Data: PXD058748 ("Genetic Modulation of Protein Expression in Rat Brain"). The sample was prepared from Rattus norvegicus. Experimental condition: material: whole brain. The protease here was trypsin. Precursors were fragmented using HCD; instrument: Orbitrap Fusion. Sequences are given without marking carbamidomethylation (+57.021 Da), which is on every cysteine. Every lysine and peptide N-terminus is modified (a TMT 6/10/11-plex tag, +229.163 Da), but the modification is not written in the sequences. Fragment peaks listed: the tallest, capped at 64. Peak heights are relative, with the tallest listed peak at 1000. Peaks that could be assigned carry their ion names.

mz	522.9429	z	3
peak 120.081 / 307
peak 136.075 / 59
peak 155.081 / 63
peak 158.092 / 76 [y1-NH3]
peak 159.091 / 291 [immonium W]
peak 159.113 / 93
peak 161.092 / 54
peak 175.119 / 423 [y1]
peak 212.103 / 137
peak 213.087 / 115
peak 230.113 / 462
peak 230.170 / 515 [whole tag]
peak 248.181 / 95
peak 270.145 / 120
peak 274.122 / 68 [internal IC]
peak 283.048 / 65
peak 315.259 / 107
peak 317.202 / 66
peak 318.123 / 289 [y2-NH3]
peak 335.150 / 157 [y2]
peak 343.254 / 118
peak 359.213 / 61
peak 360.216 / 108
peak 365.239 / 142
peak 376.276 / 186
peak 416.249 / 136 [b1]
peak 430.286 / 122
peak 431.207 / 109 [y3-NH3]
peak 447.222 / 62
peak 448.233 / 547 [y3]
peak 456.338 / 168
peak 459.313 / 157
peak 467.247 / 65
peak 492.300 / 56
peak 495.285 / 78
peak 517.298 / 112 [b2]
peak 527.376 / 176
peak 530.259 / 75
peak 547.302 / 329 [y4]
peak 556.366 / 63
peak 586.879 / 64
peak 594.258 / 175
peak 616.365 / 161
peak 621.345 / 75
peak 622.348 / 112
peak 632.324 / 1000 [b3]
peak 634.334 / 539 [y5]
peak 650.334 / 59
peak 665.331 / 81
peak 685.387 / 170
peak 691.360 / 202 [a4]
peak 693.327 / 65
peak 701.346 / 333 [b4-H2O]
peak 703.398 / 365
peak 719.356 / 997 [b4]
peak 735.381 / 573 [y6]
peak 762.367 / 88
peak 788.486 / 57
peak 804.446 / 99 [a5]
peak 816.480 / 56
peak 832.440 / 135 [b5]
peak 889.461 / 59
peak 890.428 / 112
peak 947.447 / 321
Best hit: WTDSITSVICR
Reliability: 0.99
Lower-ranked matches: none in contention
PTMs: only the fixed ones | Monoisotopic mass: 1565.8075 Da | Mass error: -0.4 ppm | Bonds covered: 10 of 10 | Taxon: Rattus norvegicus | Neutral mass: 1565.807 Da